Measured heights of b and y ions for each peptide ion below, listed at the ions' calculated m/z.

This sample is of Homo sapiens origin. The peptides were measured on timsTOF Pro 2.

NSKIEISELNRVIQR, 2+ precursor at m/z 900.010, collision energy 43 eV
443.261	24	b4
515.330	78	y4
685.388	26	b6
772.420	70	b7
901.463	39	b8
1496.843	19	b13
1624.902	100	b14

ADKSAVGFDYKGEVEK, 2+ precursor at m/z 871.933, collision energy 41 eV
276.155	15	y2
315.166	28	b3
402.198	50	b4
473.235	35	b5
561.288	100	y5
572.304	53	b6
629.325	47	b7
776.394	35	b8
852.446	20	y7
891.421	39	b9
967.473	59	y8
1114.542	50	y9
1171.563	95	y10
1428.701	36	y13
1467.711	66	b14

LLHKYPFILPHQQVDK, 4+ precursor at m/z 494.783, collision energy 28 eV
227.175	8	b2
262.140	52	y2
328.200	43	b5++
361.208	76	y3
364.234	35	b3
377.696	61	y6++
426.222	100	y7++
450.261	41	b7++
482.764	40	y8++
489.267	52	y4
492.329	41	b4
506.803	45	b8++
563.345	22	b9++
612.840	21	y10++
617.325	72	y5
655.393	28	b5
661.367	30	y11++
752.445	17	b6
754.384	44	y6
851.437	84	y7
899.514	28	b7
964.521	41	y8
1012.598	20	b8
1077.605	7	y9
1224.674	8	y10
1321.726	20	y11

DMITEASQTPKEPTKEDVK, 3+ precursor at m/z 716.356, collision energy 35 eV
246.181	23	y2
247.075	34	b2
360.159	11	b3
361.208	100	y3
490.251	70	y4
636.346	25	y11++
816.446	29	y7
843.931	44	y15++
894.455	99	y16++
1170.636	13	y10
1271.684	30	y11

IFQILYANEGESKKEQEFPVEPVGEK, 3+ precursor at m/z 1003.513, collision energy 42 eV
276.155	98	y2
333.177	36	y3
389.218	100	b3
432.245	19	y4
502.302	41	b4
615.386	19	b5
854.462	50	y8
1001.530	67	y9
1004.505	95	b17++
1080.526	38	y19++
1116.045	19	y20++
1130.573	17	y10
1197.577	17	y21++
1240.621	38	b21++
1254.119	43	y22++
1310.661	41	y23++
1365.668	41	b12
1387.674	17	y12
1448.224	59	y25++

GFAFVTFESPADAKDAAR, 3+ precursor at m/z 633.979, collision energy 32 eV
276.134	100	b3
317.193	42	y3
409.212	35	y8++
423.203	38	b4
432.220	7	y4
457.738	69	y9++
501.254	57	y10++
522.271	36	b5
560.315	16	y5
565.775	20	y11++
623.319	32	b6
631.352	85	y6
639.310	45	y12++
689.833	45	y13++
739.368	44	y14++
746.379	47	y7
770.387	8	b7
812.902	51	y15++
817.416	15	y8
848.420	20	y16++
863.410	40	b17++
914.469	32	y9
1001.501	47	y10
1130.544	34	y11
1277.612	18	y12
1378.660	53	y13

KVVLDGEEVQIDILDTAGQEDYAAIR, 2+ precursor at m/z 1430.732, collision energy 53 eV
555.350	23	b5
593.341	100	y5
741.414	95	b7
837.410	50	y7
1325.695	23	b12
1422.686	50	y13

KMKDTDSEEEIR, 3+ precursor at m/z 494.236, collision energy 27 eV
260.143	8	b2
288.203	11	y2
302.660	11	b5++
381.685	5	y6++
417.246	12	y3
439.199	8	y7++
503.265	5	b4
532.732	5	b9++
546.288	23	y4
547.236	13	y9++
597.253	10	b10++
611.283	100	y10++
675.331	66	y5
762.363	4	y6
877.390	4	y7
978.437	15	y8
1093.464	6	y9
1221.559	8	y10

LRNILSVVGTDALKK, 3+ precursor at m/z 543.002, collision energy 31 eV
270.192	85	b2
384.235	52	b3
388.292	51	y3
416.250	73	y8++
497.319	65	b4
610.404	29	b5
675.404	48	y6
679.406	46	y13++
697.436	85	b6
732.425	100	y7
796.504	65	b7
831.493	58	y8
930.562	32	y9
1017.594	55	y10

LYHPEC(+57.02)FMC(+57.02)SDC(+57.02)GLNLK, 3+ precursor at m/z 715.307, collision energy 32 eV
277.155	41	b2
352.692	51	y6++
374.240	100	y3
400.673	28	b6++
414.214	20	b3
474.208	45	b7++
487.324	6	y4
533.736	49	y9++
539.728	37	b8++
544.345	58	y5
640.309	13	b5
704.376	25	y6
800.340	23	b6
819.403	63	y7
865.854	60	y14++
906.435	48	y8
947.408	47	b7
999.404	28	b16++
1066.466	37	y9
1078.448	59	b8
1238.479	19	b9
1344.574	12	y11